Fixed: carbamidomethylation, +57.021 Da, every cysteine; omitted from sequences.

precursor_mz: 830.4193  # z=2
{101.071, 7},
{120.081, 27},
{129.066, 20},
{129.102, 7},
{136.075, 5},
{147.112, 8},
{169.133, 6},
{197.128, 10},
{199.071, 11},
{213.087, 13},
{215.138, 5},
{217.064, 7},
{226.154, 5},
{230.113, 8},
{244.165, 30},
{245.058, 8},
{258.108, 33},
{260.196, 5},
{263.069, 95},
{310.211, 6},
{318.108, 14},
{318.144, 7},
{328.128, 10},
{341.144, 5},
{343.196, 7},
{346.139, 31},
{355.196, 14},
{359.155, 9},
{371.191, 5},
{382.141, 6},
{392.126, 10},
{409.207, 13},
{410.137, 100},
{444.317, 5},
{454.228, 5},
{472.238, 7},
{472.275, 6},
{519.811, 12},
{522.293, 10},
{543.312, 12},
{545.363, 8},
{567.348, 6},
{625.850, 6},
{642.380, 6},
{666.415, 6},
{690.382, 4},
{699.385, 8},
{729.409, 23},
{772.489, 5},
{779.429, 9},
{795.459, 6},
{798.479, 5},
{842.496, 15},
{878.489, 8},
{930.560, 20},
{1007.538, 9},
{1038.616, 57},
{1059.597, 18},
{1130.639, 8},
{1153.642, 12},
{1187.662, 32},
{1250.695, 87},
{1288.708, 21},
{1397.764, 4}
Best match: M[+15.9949]DFPDPVISVAVEPK
Certainty: confident
PTMs: oxidation on M1
Chemical formula: C75H118N16O24S
Monoisotopic mass: 1658.8226 Da
Intensity explained: 68%
Bond coverage: 11 of 14
Residues whose order the peaks leave open: M1-D2, P6-V7, V12-E13
Peak labels:
{101.071, 7} (none),
{120.081, 27} (imm F),
{129.066, 20} (none),
{129.102, 7} (y1-H2O),
{136.075, 5} (none),
{147.112, 8} (y1),
{169.133, 6} (internal PV-CO),
{197.128, 10} (internal PV),
{199.071, 11} (b2-CH4SO),
{213.087, 13} (internal PD),
{215.138, 5} (none),
{217.064, 7} (none),
{226.154, 5} (y2-H2O),
{230.113, 8} (none),
{244.165, 30} (y2),
{245.058, 8} (b2-H2O),
{258.108, 33} (none),
{260.196, 5} (none),
{263.069, 95} (b2),
{310.211, 6} (internal PVI),
{318.108, 14} (none),
{318.144, 7} (none),
{328.128, 10} (none),
{341.144, 5} (none),
{343.196, 7} (none),
{346.139, 31} (b3-CH4SO),
{355.196, 14} (y3-H2O),
{359.155, 9} (none),
{371.191, 5} (none),
{382.141, 6} (a3),
{392.126, 10} (b3-H2O),
{409.207, 13} (internal PDPV),
{410.137, 100} (b3),
{444.317, 5} (none),
{454.228, 5} (none),
{472.238, 7} (none),
{472.275, 6} (y4),
{519.811, 12} (y10++),
{522.293, 10} (internal PDPVI),
{543.312, 12} (y5),
{545.363, 8} (none),
{567.348, 6} (internal PVISVA),
{625.850, 6} (y12++),
{642.380, 6} (y6),
{666.415, 6} (none),
{690.382, 4} (y13-H2O++),
{699.385, 8} (y13++),
{729.409, 23} (y7),
{772.489, 5} (none),
{779.429, 9} (none),
{795.459, 6} (none),
{798.479, 5} (none),
{842.496, 15} (y8),
{878.489, 8} (none),
{930.560, 20} (none),
{1007.538, 9} (none),
{1038.616, 57} (y10),
{1059.597, 18} (none),
{1130.639, 8} (none),
{1153.642, 12} (y11),
{1187.662, 32} (none),
{1250.695, 87} (y12),
{1288.708, 21} (none),
{1397.764, 4} (y13)

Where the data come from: Sample details: organism: microbial mat metagenome (Epsilon- and Gammaproteobacteria); material: filamentous microbial biofilm; setting: shallow-water marine gas vent, about 3 m depth; extract: total protein, Laemmli buffer and urea, in-gel trypsin digest; method: label-free nanoLC-MS/MS, C18, Q Exactive HF, data-dependent acquisition. Digest: trypsin.